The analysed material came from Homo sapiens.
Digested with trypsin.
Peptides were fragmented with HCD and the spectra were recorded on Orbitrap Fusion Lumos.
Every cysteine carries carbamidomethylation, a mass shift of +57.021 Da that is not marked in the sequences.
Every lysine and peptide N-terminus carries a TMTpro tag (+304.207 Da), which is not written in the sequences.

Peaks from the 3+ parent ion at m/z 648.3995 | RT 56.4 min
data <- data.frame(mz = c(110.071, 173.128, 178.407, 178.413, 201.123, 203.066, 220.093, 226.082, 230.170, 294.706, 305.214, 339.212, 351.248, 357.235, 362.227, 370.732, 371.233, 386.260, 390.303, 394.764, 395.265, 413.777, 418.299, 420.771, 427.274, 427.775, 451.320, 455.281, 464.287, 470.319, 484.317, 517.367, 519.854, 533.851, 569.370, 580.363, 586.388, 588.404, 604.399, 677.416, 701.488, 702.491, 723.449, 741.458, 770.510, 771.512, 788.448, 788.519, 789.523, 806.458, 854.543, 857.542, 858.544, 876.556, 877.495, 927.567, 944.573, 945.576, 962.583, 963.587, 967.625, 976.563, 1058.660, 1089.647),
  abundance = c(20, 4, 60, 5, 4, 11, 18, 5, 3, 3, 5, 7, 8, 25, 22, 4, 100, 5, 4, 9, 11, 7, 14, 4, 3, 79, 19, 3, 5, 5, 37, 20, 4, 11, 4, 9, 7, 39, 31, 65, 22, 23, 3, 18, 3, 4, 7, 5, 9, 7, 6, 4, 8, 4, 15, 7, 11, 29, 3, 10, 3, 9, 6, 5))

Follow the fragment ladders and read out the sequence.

With a charge of 3+, the precursor at m/z 648.3995 amounts to 1942.177 Da as a neutral molecule.

y series (read from the C-terminus; start 19.018, water plus a proton):
y1 451.320: +432.302 = K(+304.21)
y2 580.363: +129.043 = E
y3 677.416: +97.053 = P
y4 806.458: +129.042 = E
y5 877.495: +71.037 = A
y6 976.563: +99.068 = V
y7 1089.647: +113.084 = L/I
Last y ion to MH+: 853.54 = an unassigned stretch

b ladder from the N-terminus, baseline proton = 1.007:
b1 418.299: +417.292 = L/I with the terminal +304.21
b2 517.367: +99.068 = V
b3 604.399: +87.032 = S
b4 741.458: +137.059 = H
b5 854.543: +113.085 = L/I
b6 967.625: +113.082 = L/I

Assigned peptide IVSHLLVAEPEK, theoretical mass 1942.175 Da. The mass differences alone cannot distinguish L from I.

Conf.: 0.99
Labelled peaks: 371.233 = b4²⁺ | 427.775 = b5²⁺ | 677.416 = y3 | 484.317 = b6²⁺ | 604.399 = b3 | 362.227 = b4-H2O²⁺ | 110.071 = immonium H | 517.367 = b2 | 451.320 = y1 | 741.458 = b4 | 877.495 = y5 | 418.299 = b1 | 533.851 = b7²⁺ | 976.563 = y6 | 580.363 = y2 | 339.212 = y3²⁺ | 806.458 = y4 | 788.448 = y4-H2O | 586.388 = b3-H2O | 854.543 = b5 | 1089.647 = y7 | 305.214 = cleaved tag | 390.303 = a1 | 569.370 = b8²⁺ | 967.625 = b6 | 723.449 = b4-H2O